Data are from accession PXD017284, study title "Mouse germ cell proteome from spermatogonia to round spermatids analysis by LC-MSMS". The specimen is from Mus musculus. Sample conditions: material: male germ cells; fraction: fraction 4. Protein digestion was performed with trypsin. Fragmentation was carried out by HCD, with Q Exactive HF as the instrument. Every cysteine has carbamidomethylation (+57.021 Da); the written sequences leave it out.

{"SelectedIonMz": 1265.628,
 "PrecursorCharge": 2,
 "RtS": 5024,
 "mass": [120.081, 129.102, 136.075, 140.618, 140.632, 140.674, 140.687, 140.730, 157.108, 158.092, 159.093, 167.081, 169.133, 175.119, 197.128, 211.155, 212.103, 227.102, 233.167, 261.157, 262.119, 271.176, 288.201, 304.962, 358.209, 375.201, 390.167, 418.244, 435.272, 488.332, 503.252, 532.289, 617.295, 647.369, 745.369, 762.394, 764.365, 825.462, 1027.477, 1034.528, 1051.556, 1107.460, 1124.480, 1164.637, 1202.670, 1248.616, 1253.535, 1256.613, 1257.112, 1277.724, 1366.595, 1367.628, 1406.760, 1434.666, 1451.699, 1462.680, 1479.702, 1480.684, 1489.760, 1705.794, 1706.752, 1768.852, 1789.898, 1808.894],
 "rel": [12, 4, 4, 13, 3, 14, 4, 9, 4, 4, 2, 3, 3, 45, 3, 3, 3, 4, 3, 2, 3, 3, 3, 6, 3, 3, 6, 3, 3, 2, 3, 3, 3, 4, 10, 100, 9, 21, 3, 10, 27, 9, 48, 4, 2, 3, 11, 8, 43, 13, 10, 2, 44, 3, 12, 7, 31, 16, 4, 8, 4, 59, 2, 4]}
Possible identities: {"RVFIMDSCDELIPEYLNFIR": "90%"}
Molecular formula: C114H176N28O33S2; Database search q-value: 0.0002; Species: Mus musculus
Peaks accounted for: 120.081 -> imm. F, 136.075 -> imm. Y, 157.108 -> y1-H2O+, 158.092 -> y1-NH3+, 175.119 -> y1+, 227.102 -> PE internal, 233.167 -> FI-CO internal, 261.157 -> FI internal, 262.119 -> NF internal, 271.176 -> y2-NH3+, 288.201 -> y2+, 375.201 -> LNF internal, 390.167 -> PEY internal, 418.244 -> y3-NH3+, 435.272 -> y3+, 503.252 -> IPEY internal, 532.289 -> y4-NH3+, 617.295 -> PEYLN internal, 647.369 -> b5+, 745.369 -> b6-NH3+, 762.394 -> b6+, 764.365 -> PEYLNF internal, 825.462 -> y6+, 1034.528 -> y8-NH3+, 1051.556 -> y8+, 1107.460 -> b9-NH3+, 1124.480 -> b9+, 1164.637 -> y9+, 1253.535 -> b10+, 1256.613 -> p-H2O++, 1257.112 -> p-NH3++, 1277.724 -> y10+, 1366.595 -> b11+, 1406.760 -> y11+, 1451.699 -> a12+, 1462.680 -> b12-NH3+, 1479.702 -> b12+, 1705.794 -> b14+, 1768.852 -> y14+